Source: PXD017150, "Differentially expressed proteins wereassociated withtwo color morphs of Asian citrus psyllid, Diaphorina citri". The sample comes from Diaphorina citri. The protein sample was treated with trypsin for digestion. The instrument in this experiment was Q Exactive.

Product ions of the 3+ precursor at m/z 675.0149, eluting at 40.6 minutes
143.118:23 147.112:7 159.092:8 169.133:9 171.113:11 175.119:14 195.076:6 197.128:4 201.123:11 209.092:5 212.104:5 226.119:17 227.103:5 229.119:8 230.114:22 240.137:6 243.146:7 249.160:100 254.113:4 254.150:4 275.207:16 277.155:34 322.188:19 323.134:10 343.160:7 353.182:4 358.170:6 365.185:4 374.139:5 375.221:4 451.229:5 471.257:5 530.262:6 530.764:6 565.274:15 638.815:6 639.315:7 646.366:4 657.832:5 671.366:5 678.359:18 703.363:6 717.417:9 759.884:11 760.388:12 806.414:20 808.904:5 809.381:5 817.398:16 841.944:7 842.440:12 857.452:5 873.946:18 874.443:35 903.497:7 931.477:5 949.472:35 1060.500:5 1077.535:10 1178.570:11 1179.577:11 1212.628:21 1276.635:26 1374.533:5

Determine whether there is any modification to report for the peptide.
Yes, it carries oxidation on M9.

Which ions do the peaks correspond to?
147.11 = y1 +K; 275.21 = y2 +K; 646.37 = y5 +ELE; 717.42 = y6 +A; 903.50 = y7 +W; 1179.58 = y9 +EM(+15.99); 1276.64 = y10 +P; 638.82 = y10^2+; 759.88 = y12^2+ +NK; 817.40 = y13^2+ +D; 873.95 = y14^2+ +I; 277.16 = b2 +YL; 1212.63 = y10-CH4SO; 841.94 = y14-CH4SO^2+; 249.16 = a2; 343.16 = IDN internal; 358.17 = DNK internal; 374.14 = PEM(+15.99) internal; 471.26 = IDNK internal; 159.09 = imm W; 639.32 = y10^2+ iso1; 760.39 = y12^2+ iso1; 842.44 = y14-CH4SO^2+ iso1; 874.44 = y14^2+ iso1

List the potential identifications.
YLIDNKPEM(+15.99)WAELEKK, confident, 99%

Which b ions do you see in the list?
b2.

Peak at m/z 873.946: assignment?
The peak at m/z 873.946 belongs to y14^2+, i.e. the last 14 residues (IDNKPEMWAELEKK), charge 2+.